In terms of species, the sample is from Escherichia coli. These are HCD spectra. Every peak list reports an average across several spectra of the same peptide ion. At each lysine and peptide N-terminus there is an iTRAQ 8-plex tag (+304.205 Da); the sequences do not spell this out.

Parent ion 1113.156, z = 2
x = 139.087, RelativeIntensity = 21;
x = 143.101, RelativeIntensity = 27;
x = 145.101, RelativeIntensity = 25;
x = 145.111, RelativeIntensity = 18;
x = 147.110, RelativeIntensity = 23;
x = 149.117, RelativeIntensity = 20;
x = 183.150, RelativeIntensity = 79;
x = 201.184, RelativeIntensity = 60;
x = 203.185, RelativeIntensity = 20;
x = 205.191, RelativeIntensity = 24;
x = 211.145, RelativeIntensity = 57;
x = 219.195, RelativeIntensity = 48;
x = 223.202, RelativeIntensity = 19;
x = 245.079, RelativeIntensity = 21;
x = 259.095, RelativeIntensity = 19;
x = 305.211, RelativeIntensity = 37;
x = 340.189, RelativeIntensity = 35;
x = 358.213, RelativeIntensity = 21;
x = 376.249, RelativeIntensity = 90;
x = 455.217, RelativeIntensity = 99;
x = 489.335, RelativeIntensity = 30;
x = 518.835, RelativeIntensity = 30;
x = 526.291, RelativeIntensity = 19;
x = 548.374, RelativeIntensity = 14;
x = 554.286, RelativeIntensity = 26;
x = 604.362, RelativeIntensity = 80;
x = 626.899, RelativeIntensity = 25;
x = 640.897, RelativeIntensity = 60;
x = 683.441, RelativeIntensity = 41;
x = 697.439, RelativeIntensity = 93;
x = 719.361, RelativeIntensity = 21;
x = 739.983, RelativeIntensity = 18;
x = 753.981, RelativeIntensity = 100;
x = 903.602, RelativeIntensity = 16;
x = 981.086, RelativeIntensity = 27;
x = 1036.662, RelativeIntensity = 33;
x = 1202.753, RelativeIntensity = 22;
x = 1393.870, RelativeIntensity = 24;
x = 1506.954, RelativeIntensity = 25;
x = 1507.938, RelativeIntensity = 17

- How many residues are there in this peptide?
  A total of 14 residues.

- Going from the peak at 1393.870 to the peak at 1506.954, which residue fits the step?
  Here the gap is 113.084, a match for leucine or isoleucine (L/I) with its residue mass of 113.084.

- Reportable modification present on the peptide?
  Nope.

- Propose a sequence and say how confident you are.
  1. AIDKPFLLPIEDVF (confidence 99%)

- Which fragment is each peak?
  m/z 753.981: b8++
m/z 455.217: int. PIED
m/z 697.439: b7++
m/z 376.249: b1
m/z 604.362: b3
m/z 305.211: tag ion
m/z 340.189: int. PIE
m/z 1036.662: b4
m/z 489.335: b2
m/z 981.086: b12++
m/z 554.286: int. PIEDV
m/z 1506.954: b8
m/z 1393.870: b7
m/z 719.361: y6
m/z 358.213: int. PFL
m/z 1507.938: b8 isotope

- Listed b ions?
  b1, b2, b3, b4, b7, b8 and b12.

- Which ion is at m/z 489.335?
  The ion b2 accounts for m/z 489.335: the first 2 residues (AI), charge 1+.

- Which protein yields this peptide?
  Elongation factor Tu 2 (tufB, P0CE48), residues 206 to 219; number of other genes with the same peptide: 1.

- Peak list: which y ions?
  y6.